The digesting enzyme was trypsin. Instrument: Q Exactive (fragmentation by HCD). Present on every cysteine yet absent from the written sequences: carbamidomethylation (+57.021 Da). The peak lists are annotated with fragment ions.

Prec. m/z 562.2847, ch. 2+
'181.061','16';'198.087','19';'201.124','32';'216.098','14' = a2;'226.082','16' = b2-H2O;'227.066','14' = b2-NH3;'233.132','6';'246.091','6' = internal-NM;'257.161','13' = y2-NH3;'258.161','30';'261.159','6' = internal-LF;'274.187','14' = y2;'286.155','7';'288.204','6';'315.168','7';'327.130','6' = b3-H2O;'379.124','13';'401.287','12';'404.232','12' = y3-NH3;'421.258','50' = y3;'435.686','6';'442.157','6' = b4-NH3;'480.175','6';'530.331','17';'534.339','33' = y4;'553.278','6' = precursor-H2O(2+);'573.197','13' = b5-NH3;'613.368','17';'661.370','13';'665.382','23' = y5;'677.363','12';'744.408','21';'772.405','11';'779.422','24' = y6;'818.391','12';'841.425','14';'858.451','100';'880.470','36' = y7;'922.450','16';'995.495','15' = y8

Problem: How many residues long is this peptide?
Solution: It has 9 residues.

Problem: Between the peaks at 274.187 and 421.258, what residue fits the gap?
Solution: gap=147.071; residue=phenylalanine (F); residue mass=147.068

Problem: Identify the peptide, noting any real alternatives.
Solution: QDTNMLFVR [very strong, 99%]

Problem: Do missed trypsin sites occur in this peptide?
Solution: Missed sites: 0.

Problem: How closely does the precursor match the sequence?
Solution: The calculated value is m/z 562.2819, and the resulting error is +5.0 ppm.

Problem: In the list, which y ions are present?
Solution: y2, y3, y4, y5, y6, y7 and y8.